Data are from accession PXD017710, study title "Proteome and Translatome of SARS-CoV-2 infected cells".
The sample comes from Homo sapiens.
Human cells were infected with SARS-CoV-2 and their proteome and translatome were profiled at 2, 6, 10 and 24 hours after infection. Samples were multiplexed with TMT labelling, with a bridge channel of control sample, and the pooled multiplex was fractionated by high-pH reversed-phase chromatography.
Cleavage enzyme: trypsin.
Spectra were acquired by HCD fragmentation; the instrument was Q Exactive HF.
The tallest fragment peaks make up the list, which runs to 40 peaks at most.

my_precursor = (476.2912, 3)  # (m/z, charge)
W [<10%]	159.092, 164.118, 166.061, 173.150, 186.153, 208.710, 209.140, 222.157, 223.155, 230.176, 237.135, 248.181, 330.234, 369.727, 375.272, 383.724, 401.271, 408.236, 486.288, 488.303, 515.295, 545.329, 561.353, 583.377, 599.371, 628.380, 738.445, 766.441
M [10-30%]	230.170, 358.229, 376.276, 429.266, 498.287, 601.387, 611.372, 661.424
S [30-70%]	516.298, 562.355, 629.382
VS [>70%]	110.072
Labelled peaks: 376.276 is y1 +K[+229.1629] | 562.355 is y2 +W | 661.424 is y3 +V | 358.229 is b1 +[+229.1629]-Q | 429.266 is b2 +A | 516.298 is b3 +S | 629.382 is b4 +L | 766.441 is b5 +H | 383.724 is b5²⁺ | 545.329 is y2-NH3 | 498.287 is b3-H2O | 611.372 is b4-H2O | 330.234 is a1 | 401.271 is a2 | 488.303 is a3 | 601.387 is a4 | 738.445 is a5 | 209.140 is internal-HV-CO | 237.135 is internal-HV | 110.072 is immonium H | 159.092 is immonium W | 230.170 is intact tag
Suggested sequence: [+229.1629]-QASLHVWK[+229.1629]
P(correct): 99%
Could also be: -
PTMs: a TMT 6/10/11-plex tag on the N-terminus and a TMT 6/10/11-plex tag on K8; Formula: C61[13C]8H109N15[15N]2O15; Monoisotopic mass: 1425.8498 Da; Error: +1.4 ppm; Backbone bonds with an ion: 7 of 7; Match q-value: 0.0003; From protein: Stalled ribosome sensor GCN1 (GCN1, Q92616); Taxon: Homo sapiens; Measured neutral mass: 1425.852 Da